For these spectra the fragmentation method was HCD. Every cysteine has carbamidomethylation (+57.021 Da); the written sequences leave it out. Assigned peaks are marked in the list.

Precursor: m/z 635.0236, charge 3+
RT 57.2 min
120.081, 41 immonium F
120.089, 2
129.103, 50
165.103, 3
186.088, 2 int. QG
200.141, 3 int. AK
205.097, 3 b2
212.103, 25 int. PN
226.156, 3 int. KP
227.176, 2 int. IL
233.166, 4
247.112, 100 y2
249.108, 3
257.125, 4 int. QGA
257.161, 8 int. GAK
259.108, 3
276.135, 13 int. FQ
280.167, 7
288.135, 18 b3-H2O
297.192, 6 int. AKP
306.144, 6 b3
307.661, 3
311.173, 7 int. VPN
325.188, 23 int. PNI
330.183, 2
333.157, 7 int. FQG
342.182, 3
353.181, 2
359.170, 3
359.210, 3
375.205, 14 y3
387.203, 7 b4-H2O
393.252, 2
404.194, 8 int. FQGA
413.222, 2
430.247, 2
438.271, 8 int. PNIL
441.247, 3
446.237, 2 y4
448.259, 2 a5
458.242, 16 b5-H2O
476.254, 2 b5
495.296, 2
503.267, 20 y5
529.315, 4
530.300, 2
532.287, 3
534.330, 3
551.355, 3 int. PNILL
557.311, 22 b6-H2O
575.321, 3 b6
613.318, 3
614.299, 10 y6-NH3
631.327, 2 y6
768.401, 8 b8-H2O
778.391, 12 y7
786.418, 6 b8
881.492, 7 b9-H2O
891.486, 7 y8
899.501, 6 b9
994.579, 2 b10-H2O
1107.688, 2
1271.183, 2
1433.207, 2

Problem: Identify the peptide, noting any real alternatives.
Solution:
* FGTVAVPNILLFQGAKPM	99%

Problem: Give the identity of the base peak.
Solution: m/z 247.112, ion y2, the last 2 residues (PM), charge 1+.

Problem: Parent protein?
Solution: Thioredoxin domain-containing protein 15 (TXNDC15, Q96J42), residues 257 to 274.

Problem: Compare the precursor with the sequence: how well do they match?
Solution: Theory gives m/z 635.0219; the error is then +2.8 ppm.